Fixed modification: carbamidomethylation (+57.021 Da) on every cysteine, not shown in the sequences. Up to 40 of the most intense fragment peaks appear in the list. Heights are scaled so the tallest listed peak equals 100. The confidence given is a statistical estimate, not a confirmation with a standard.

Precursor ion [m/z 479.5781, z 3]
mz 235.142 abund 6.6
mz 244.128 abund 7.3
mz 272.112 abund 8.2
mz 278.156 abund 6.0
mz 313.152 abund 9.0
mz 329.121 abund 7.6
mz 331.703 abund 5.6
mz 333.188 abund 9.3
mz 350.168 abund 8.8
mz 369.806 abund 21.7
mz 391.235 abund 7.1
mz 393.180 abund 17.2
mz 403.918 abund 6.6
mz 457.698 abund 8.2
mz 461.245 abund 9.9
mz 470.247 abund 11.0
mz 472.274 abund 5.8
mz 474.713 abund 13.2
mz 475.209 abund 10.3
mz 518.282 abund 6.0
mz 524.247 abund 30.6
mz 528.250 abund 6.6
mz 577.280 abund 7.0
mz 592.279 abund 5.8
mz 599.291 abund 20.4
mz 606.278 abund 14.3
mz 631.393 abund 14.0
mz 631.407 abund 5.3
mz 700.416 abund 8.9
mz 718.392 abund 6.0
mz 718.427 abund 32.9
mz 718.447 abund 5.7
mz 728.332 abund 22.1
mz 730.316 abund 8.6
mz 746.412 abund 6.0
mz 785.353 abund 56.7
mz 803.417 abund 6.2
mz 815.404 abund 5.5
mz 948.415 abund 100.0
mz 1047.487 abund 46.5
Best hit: ILYVYGEEHASR
How sure: 99%
Could also be: n/a
Modifications: none; Formula: C65H97N17O20; Monoisotopic mass: 1435.7096 Da; Precursor error: +2.0 ppm; Protein: Ribosomal RNA small subunit methyltransferase H (rsmH, B8H0A2); Location: 142-153; Organism: Caulobacter vibrioides; Order not fixed by the main ion series: I1-Y3, A10-R12
Fragment assignments:
y3+	333.188
y7++	393.180
y4+	470.247
y8++	474.713
y9++	524.247
y5+	599.291
y6+	728.332
y7+	785.353
y8+	948.415
y9+	1047.487

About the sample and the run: Sampled organism(s): Caulobacter vibrioides NA1000. Conditions of this sample: strain: NA1000; medium: PYE. Digestion protease: trypsin. Run on timsTOF Pro.